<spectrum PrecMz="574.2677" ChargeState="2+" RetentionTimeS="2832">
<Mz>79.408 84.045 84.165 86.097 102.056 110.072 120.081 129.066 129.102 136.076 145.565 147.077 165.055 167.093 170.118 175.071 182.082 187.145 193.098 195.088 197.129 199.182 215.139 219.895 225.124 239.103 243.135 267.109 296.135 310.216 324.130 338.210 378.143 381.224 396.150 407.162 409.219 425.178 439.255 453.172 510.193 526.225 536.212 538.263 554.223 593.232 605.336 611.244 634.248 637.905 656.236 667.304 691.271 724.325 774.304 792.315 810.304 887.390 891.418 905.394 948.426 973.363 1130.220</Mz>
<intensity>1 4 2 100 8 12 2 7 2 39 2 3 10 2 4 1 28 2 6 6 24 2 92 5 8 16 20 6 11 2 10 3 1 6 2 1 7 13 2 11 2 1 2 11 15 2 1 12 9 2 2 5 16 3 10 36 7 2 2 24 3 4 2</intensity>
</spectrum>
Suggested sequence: EIITGHEEGY 0.99
PTMs: none | Calculated monoisotopic mass: 1146.5193 Da | Precursor mass error: +1.3 ppm | Bonds covered: 6 of 9 | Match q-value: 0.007 | Protein: Tyrosyl-DNA phosphodiesterase 2 (TDP2, O95551) | Residues: 169-178 | Measured neutral mass: 1146.521 Da
Annotation: immonium L/I at 86.097 | a2 at 215.139 | immonium Y at 136.076 | y7 at 792.315 | y1 at 182.082 | y8 at 905.394 | b2 at 243.135 | y6 at 691.271 | y2 at 239.103 | int TGHE at 425.178 | immonium H at 110.072 | int GHEE at 453.172 | int TGH at 296.135 | int GHE at 324.130 | y7-H2O at 774.304 | y5 at 634.248 | a1 at 102.056 | b2-H2O at 225.124 | int ITGH at 409.219 | int HE at 267.109 | int GH at 195.088 | immonium E-H2O at 84.045 | b3-H2O at 338.210 | y8-H2O at 887.390 | int GH-CO at 167.093 | b4-H2O at 439.255 | b8-H2O at 891.418 | int HEE at 396.150 | int HEE-H2O at 378.143

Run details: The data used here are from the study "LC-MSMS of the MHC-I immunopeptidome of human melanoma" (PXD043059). The analysed material came from Homo sapiens. Sample conditions: extract: MHC class I immunoprecipitated peptides. The samples were not digested with a protease. The peptides were measured on orbitrap.